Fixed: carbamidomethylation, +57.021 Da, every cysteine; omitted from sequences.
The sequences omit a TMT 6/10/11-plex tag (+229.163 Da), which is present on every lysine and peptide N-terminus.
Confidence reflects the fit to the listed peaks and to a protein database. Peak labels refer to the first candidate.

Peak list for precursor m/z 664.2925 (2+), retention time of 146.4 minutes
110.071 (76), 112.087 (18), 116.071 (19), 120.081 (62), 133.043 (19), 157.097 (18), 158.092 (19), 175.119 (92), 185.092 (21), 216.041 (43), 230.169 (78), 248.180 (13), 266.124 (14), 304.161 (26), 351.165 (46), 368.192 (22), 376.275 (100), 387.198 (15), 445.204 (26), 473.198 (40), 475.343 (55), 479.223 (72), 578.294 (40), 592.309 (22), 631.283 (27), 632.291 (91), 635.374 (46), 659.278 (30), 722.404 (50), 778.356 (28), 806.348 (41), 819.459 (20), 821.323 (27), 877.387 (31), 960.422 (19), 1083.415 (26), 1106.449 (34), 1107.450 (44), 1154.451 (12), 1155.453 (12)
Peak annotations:
175.119  y(1) +R
304.161  y(2) +E
473.198  b(1) +Y(+79.97)
659.278  b(2) +W
806.348  b(3) +F
877.387  b(4) +A
158.092  y(1)-NH3
387.198  y(3)-CH4SO
960.422  b(5)-CH4SO
445.204  a(1)
631.283  a(2)
778.356  a(3)
632.291  precursor-CH4SO²⁺
112.087  immonium R-NH3
120.081  immonium F
216.041  immonium Y(ph)
230.169  cleaved tag
Proposed sequence: Y(+79.97)WFAM(+15.99)ER
Match probability: 99%
Other candidates: n/a
PTMs: phosphorylation on Y1 and oxidation on M5 | Chemical formula: C56[13C]4H84N12[15N]O17PS | Calculated mass: 1326.5671 Da | Mass error: +2.5 ppm | Measured neutral mass: 1326.570 Da | Order taken from the database: none

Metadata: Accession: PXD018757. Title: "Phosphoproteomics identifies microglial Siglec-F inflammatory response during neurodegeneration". Taxonomy: Mus musculus. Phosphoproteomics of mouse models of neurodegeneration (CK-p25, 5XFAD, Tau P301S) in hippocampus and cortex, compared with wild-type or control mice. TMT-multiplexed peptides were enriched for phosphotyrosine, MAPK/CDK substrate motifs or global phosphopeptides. Sample conditions: method: TMT labelled, phosphopeptide enrichment, LC-MS/MS; extract: phosphotyrosine enrichment. Digestion was done with trypsin. Fragmentation = HCD.